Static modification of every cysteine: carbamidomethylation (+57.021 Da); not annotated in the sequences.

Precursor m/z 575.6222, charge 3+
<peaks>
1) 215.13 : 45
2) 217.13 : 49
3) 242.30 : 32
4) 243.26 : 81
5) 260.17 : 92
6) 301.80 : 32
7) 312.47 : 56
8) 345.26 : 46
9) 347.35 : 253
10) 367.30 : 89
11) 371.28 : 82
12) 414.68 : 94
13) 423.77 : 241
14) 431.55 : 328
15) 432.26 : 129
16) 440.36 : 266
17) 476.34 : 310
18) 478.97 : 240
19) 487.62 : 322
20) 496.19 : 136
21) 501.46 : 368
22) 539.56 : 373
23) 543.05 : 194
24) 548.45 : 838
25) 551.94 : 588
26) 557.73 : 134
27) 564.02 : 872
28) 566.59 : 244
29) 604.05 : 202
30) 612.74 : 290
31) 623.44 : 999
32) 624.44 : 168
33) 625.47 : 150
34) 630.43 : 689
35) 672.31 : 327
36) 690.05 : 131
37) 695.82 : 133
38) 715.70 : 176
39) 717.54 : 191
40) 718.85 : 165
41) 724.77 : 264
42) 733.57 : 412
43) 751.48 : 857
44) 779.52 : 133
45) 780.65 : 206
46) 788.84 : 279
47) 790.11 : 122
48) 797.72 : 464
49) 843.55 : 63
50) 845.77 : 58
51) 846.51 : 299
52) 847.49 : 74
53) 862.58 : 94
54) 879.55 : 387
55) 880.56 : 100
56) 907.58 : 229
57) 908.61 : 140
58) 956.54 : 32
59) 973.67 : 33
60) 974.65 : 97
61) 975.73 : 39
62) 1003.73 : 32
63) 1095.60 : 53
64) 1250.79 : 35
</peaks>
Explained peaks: {"243.26": "y2-17 or b2-17", "260.17": "b2 or y2", "312.47": "y5^2", "347.35": "y3", "371.28": "b3-17", "423.77": "b7^2", "440.36": "y7^2", "476.34": "y4", "478.97": "b8-18^2", "487.62": "b8^2", "501.46": "b4", "543.05": "b9-18^2", "548.45": "y9^2", "551.94": "b9^2", "604.05": "y10-18^2", "612.74": "y10^2", "623.44": "y5", "624.44": "y5 13C", "630.43": "b5", "690.05": "b11^2", "717.54": "b6", "733.57": "y12^2 or b12^2", "751.48": "y6", "790.11": "b13^2", "797.72": "y13^2", "846.51": "b7", "847.49": "b7 13C", "879.55": "y7", "880.56": "y7 13C", "956.54": "b8-18", "974.65": "b8", "975.73": "b8 13C", "1095.60": "y9"}
Peptide call: MKQLESEQQFESLK
Match probability: 99%
Elemental formula: C74H121N19O26S; Cleavages seen: 10 of 13; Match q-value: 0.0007; Protein match: Thioredoxin homolog (NWMN_1637, A0A0H3K931); Species: Staphylococcus aureus; Neutral mass: 1723.845 Da

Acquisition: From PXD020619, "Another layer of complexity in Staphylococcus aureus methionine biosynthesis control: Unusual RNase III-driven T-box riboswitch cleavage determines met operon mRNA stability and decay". Sample from Staphylococcus aureus subsp. aureus str. Newman. Sample details: strain: Newman; material: cells; medium: chemically defined medium without methionine; treatment: methionine addition after methionine deprivation; dose: 10 mM methionine. For digestion, trypsin was used. The fragment scans are low resolution (about ±0.5 m/z).